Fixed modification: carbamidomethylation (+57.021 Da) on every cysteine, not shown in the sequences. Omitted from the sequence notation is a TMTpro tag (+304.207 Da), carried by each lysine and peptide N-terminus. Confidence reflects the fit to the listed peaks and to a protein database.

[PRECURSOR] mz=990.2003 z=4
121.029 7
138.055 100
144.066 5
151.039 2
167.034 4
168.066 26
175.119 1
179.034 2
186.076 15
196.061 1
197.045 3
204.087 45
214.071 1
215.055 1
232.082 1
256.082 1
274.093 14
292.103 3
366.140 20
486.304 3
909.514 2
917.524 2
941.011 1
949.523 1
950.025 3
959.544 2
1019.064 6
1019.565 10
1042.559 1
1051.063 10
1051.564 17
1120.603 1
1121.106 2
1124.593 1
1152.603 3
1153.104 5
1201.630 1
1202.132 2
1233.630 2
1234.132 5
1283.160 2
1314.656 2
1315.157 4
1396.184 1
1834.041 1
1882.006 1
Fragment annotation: {"138.055": "ox HexNAc fragment", "144.066": "ox HexNAc fragment", "168.066": "ox HexNAc-2H2O", "175.119": "y1", "186.076": "ox HexNAc-H2O", "204.087": "ox HexNAc", "274.093": "ox NeuAc-H2O", "292.103": "ox NeuAc", "366.140": "ox HexHexNAc", "486.304": "y4", "949.523": "Y0²⁺", "950.025": "Y0²⁺+i", "1051.063": "Y1²⁺", "1051.564": "Y1²⁺+i", "1124.593": "a8", "1152.603": "b8", "1233.630": "Y3²⁺", "1234.132": "Y3²⁺+i", "1314.656": "Y4²⁺", "1315.157": "Y4²⁺+i"}
Peptide candidates: {"M(ox)IENGSLSFLPTLR with an N-glycan of about 2060 Da, composition not settled": "very likely"}
Precursor neutral mass: 3956.772 Da

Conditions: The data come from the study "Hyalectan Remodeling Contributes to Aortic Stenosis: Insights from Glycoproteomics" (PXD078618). The material is from Homo sapiens. Glycoproteomic profiling of human aortic valve leaflets to study extracellular matrix and proteoglycan (hyalectan) remodeling in calcific aortic valve disease. Control valves from transplant donors were compared with noncalcified and calcified regions of diseased valves, multiplexed by TMTpro labelling with a pooled reference channel. Experimental condition: material: aortic valve leaflet; extract: guanidine HCl extract, glycopeptide enriched (HILIC-Z); multiplexed groups: control valve, noncalcified and calcified regions of diseased valve, pooled reference. Protease for the digest: trypsin. Data were collected with HCD fragmentation on Orbitrap Ascend.